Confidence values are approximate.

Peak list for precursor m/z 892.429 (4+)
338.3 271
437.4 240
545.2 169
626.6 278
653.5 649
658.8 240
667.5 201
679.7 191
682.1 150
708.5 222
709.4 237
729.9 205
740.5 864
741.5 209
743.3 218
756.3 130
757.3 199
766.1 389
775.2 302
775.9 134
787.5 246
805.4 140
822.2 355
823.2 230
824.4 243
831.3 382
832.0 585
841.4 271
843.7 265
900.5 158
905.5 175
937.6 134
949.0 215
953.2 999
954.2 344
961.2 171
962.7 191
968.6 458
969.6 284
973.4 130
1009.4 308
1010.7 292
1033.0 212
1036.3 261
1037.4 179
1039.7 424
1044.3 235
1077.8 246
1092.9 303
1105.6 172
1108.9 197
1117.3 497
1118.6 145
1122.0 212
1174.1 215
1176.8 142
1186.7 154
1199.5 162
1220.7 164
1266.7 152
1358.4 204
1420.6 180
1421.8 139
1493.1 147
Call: MNPNSPSITYDISQLFDFIDDLADLSCLVYR selected as M+1 (good)
Protein: Enhancer of rudimentary homolog (ERH, P84090); Residues: 43-73
Labelled peaks:
mz,ion
338.3,y2 +YR
437.4,y3 +V
653.5,y5 +CL
740.5,y6 +S
968.6,y8 +DL
1039.7,y9 +A
822.2,y14(2+)
953.2,y16(2+) +FD
1009.4,y17(2+) +L
1117.3,y19(2+) +SQ
1174.1,y20(2+) +I
841.4,b8
1105.6,b10 +TY
1220.7,b11 +D
1420.6,b13 +IS
831.3,b15(2+) +QL
962.7,b17(2+) +FD
1036.3,b18(2+) +F
1092.9,b19(2+) +I
824.4,b8-NH3
741.5,y6 isotope
969.6,y8 isotope
1421.8,b13 isotope

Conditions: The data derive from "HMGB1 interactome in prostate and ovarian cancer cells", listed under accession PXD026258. Material from Homo sapiens was analysed. Conditions of this sample: material: cancer cells. The proteins were cleaved with trypsin. Note that the data were acquired on LTQ Orbitrap Velos with CID fragmentation. Expect fragment mass errors of up to 0.5 m/z.